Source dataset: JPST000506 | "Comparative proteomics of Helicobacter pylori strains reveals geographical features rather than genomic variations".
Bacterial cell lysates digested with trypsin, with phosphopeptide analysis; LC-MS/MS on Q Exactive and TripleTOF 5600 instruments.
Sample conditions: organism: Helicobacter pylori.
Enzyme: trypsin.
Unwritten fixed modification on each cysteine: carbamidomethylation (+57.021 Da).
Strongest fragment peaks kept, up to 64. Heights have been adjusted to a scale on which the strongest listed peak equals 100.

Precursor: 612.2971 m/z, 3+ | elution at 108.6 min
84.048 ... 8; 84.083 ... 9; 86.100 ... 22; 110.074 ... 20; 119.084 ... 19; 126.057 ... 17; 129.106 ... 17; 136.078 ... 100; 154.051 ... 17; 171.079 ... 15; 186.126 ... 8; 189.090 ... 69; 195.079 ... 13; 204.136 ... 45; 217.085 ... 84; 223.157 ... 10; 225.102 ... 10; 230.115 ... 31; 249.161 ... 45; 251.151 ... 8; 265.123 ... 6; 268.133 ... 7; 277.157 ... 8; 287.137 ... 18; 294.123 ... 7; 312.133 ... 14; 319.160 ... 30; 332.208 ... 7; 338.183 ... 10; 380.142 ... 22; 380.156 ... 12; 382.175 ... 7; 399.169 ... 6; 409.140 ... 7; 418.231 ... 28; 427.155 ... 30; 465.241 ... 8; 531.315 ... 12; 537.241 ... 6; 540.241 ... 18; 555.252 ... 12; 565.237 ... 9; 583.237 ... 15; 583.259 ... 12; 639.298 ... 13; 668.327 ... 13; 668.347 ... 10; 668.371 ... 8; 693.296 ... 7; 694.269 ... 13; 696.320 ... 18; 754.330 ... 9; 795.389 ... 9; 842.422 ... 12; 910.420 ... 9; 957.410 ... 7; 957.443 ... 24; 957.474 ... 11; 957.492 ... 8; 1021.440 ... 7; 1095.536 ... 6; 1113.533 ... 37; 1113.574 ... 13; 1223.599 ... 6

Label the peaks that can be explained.
204.136 y2 +GK, 319.160 y3 +D, 418.231 y4 +V, 531.315 y5 +I, 668.371 y6 +H, 842.422 y8 +SS, 957.474 y9 +D, 1113.574 y11 +GV, 217.085 b2 +SE, 380.142 b3 +Y, 186.126 y2-H2O, 1095.536 y11-H2O, 1223.599 y12-H2O, 189.090 a2, 223.157 internal HI-CO, 230.115 internal TQ, 249.161 internal YI-CO, 251.151 internal HI, 277.157 internal YI, 287.137 internal TQG, 312.133 internal SSH, 338.183 internal SHI, 427.155 internal DSSH, 110.074 H immonium, 136.078 Y immonium

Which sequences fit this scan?
SEYITQGVDSSHIVDGK (prob. 99%)